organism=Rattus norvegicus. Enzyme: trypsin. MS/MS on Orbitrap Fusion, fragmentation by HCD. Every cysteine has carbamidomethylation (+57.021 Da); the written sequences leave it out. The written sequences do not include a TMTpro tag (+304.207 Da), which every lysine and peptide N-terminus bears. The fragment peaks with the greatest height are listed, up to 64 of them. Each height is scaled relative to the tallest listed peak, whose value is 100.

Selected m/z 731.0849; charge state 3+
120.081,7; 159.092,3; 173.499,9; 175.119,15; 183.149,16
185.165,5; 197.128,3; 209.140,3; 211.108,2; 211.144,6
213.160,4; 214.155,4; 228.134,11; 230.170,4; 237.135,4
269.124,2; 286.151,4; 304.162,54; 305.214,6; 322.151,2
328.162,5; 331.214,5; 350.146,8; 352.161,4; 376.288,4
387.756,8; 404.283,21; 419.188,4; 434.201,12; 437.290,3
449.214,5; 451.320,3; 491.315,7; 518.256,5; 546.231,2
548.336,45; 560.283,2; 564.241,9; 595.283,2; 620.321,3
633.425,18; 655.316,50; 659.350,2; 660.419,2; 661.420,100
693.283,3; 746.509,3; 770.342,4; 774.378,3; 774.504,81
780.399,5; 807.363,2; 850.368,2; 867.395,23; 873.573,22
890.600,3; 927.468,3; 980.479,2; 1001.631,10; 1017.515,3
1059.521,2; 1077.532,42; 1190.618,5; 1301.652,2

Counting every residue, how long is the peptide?
It contains 17 residues.

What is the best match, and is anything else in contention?
VSGILVQLPLPDHVDER (confidence 99%)

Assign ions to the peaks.
| m/z | ion |
|---|---|
| 175.119 | y1 |
| 183.149 | internal LP-CO |
| 185.165 | internal LV-CO |
| 209.140 | internal HV-CO |
| 211.144 | internal LP |
| 213.160 | internal LV |
| 228.134 | internal VQ |
| 237.135 | internal HV |
| 286.151 | y2-H2O |
| 304.162 | y2 |
| 305.214 | tag ion |
| 328.162 | y5^2 |
| 350.146 | internal PDH |
| 352.161 | internal DHV |
| 376.288 | a1 |
| 404.283 | b1 |
| 419.188 | y3 |
| 434.201 | y7^2 |
| 449.214 | internal PDHV |
| 491.315 | b2 |
| 518.256 | y4 |
| 548.336 | b3 |
| 560.283 | internal PLPDH |
| 564.241 | internal PDHVD |
| 633.425 | a4 |
| 655.316 | y5 |
| 659.350 | internal PLPDHV |
| 661.420 | b4 |
| 693.283 | internal PDHVDE |
| 746.509 | a5 |
| 770.342 | y6 |
| 774.504 | b5 |
| 850.368 | y7-NH3 |
| 867.395 | y7 |
| 873.573 | b6 |
| 980.479 | y8 |
| 1001.631 | b7 |
| 1059.521 | y9-H2O |
| 1077.532 | y9 |
| 1190.618 | y10 |
| 1301.652 | y11-NH3 |